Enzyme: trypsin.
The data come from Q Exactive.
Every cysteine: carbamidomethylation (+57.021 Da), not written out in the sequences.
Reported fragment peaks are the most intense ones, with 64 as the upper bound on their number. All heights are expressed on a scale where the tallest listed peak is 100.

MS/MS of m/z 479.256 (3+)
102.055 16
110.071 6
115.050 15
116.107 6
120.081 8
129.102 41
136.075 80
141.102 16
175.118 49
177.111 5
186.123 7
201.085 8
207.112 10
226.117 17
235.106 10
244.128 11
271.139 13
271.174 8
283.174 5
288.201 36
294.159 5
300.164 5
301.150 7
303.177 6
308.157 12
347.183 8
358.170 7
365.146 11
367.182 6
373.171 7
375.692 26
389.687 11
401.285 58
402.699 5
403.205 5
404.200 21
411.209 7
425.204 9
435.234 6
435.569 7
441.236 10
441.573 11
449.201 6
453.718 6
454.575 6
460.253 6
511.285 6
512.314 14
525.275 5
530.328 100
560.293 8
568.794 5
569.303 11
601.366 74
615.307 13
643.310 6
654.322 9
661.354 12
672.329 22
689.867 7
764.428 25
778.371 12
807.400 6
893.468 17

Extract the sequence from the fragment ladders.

Neutral precursor mass: 1434.746 Da, from m/z 479.256 at charge 3+.

The y ions, taken from the C-terminus, build up from water plus a proton (19.018):
y1 175.118: +156.100 = R
y2 288.201: +113.083 = L/I
y3 401.285: +113.084 = L/I
y4 530.328: +129.043 = E
y5 601.366: +71.038 = A
y6 764.428: +163.062 = Y
y7 893.468: +129.040 = E
Gap between the last y ion and the whole peptide (MH+): 542.29 = a gap (residues unknown)

Beginning at a proton (1.007), read the b ions from the N-terminus:
b2 300.164: +299.157 = a gap that fits L/I + W (order open)
b? 672.329: +372.165 = maybe W + W

Across the two ladders, b 300.164 to the complement of y 893.468: 243.13 = a gap that fits D + K, or R + S (order open)

Combined: [gap 299.157][gap 243.13]EYAELLR. These steps give only the mass of each gap. L stands for leucine or isoleucine, which have the same mass.

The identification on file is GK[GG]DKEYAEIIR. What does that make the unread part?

299.157 = GK[GG] (calculated 299.159)
243.13 = DK (calculated 243.122)
Its calculated mass is 1434.747 Da, and the precursor gives 1434.746.

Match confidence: 0.85
Also possible: GKDK[GG]EYAEIIR (prob. 0.15)
Assigned peaks, taking the likeliest candidate:
175.118,y1
288.201,y2
401.285,y3
530.328,y4
601.366,y5
764.428,y6
893.468,y7
511.285,y8++
568.794,y9++
689.867,y10++
300.164,b2
672.329,b5
453.718,b7++
271.174,y2-NH3
512.314,y4-H2O
525.275,b4-H2O
654.322,b5-H2O
201.085,AE internal
207.112,YA-CO internal
235.106,YA internal
244.128,DK internal
358.170,K[GG]D internal
373.171,DKE internal
615.307,K[GG]DKE internal
102.055,imm(E)
136.075,imm(Y)